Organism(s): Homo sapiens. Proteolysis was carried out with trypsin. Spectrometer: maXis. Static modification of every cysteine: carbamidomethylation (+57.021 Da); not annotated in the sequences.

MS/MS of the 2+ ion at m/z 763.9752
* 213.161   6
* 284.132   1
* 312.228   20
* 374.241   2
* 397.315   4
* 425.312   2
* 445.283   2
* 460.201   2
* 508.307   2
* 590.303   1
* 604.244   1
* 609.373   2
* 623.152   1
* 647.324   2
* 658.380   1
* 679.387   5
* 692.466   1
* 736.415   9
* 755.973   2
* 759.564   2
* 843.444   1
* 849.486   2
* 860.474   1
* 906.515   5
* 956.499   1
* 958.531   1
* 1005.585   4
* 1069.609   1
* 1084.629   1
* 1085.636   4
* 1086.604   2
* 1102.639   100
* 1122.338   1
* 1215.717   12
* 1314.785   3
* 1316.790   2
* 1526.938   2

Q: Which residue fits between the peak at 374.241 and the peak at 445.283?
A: The gap amounts to 71.042; the matching residue is alanine (A) at residue mass 71.037.

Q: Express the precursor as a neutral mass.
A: Result 1525.936 Da; calc: (m/z − 1.00728) × 2.

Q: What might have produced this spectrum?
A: {"VIVIPVGIGPHANLK": "99%"}

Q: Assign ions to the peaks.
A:
- 213.161: b2
- 312.228: b3
- 374.241: y3
- 397.315: a4
- 425.312: b4
- 445.283: y4
- 679.387: y6
- 736.415: y7
- 849.486: y8
- 906.515: y9
- 1005.585: y10
- 1102.639: y11
- 1215.717: y12
- 1314.785: y13
- 1526.938: p

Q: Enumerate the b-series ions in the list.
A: b2, b3 and b4.